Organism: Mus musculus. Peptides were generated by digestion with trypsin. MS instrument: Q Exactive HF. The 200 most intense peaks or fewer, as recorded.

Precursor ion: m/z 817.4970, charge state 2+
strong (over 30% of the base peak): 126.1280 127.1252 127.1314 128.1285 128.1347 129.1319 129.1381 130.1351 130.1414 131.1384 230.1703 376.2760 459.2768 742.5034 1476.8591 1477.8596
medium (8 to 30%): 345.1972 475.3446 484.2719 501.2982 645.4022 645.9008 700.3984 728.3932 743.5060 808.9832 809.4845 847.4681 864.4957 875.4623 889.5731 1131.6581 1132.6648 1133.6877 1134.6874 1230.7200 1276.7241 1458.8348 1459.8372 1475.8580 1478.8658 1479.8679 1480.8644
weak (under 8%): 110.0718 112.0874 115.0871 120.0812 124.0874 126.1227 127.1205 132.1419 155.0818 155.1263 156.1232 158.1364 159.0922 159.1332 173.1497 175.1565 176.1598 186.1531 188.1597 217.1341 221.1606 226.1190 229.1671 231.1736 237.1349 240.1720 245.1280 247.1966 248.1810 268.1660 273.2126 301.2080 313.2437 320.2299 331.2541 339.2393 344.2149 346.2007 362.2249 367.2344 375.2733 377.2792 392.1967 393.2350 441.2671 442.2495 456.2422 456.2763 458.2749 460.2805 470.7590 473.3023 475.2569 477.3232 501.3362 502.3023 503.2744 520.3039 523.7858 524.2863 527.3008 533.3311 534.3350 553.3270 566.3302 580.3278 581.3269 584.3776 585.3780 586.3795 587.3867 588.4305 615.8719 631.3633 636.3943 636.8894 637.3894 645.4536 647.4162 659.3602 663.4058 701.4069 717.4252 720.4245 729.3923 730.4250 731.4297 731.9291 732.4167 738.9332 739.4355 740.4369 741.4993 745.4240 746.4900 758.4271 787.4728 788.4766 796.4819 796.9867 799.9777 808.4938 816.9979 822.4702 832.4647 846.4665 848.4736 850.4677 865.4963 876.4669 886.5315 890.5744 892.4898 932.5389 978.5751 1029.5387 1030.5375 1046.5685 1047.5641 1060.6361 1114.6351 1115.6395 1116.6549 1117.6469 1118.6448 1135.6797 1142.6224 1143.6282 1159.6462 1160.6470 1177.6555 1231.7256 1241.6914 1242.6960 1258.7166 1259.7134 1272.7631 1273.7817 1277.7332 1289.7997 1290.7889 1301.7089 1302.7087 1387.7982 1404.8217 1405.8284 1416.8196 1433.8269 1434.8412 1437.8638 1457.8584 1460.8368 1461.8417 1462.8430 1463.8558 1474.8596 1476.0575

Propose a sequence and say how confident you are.
[TMT6plex]-DRPFFPGLVK[TMT6plex]
ID confidence: 99%
Close rivals: none in contention

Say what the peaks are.
imm. R-NH3 = 112.09 | imm. F = 120.08 | tag reporter = 126.12 | tag reporter = 126.13 | tag reporter = 127.12 | tag reporter = 127.13 | tag reporter = 127.13 | tag reporter = 128.13 | tag reporter = 128.13 | tag reporter = 129.13 | tag reporter = 129.14 | tag reporter = 130.14 | tag reporter = 130.14 | tag reporter = 131.14 | tag reporter isotope = 132.14 | intact tag = 230.17 | intact tag isotope = 231.17 | int(PGL) = 268.17 | b1 = 345.20 | b1 isotope = 346.20 | int(PGLV) = 367.23 | y1 = 376.28 | y1 isotope = 377.28 | int(PFF) = 392.20 | a2 = 473.30 | y2 = 475.34 | b2-NH3 = 484.27 | b2 = 501.30 | b2 isotope = 502.30 | b7++ = 523.79 | b7++ isotope = 524.29 | b8++ = 580.33 | y3 = 588.43 | y9-NH3++ = 636.89 | y9-NH3++ isotope = 637.39 | y9++ = 645.40 | y4 = 645.45 | y9++ isotope = 645.90 | int(PFFPGL) = 659.36 | a4 = 717.43 | b4-NH3 = 728.39 | b4-NH3 isotope = 729.39 | y5 = 742.50 | y5 isotope = 743.51 | b4 = 745.42 | parent-H2O++ = 808.49 | parent-NH3++ = 808.98 | parent-NH3++ isotope = 809.48 | a5 = 864.50 | a5 isotope = 865.50 | b5-NH3 = 875.46 | b5-NH3 isotope = 876.47 | y6 = 889.57 | y6 isotope = 890.57 | b5 = 892.49 | b7-NH3 = 1029.54 | b7-NH3 isotope = 1030.54 | b7 = 1046.57 | b7 isotope = 1047.56 | a8 = 1131.66 | a8 isotope = 1132.66 | y8 = 1133.69 | y8 isotope = 1134.69 | b8-NH3 = 1142.62 | b8-NH3 isotope = 1143.63 | b8 = 1159.65 | b8 isotope = 1160.65 | a9 = 1230.72 | a9 isotope = 1231.73 | b9-NH3 = 1241.69 | b9-NH3 isotope = 1242.70 | b9 = 1258.72 | b9 isotope = 1259.71 | y9-NH3 = 1272.76 | y9 = 1289.80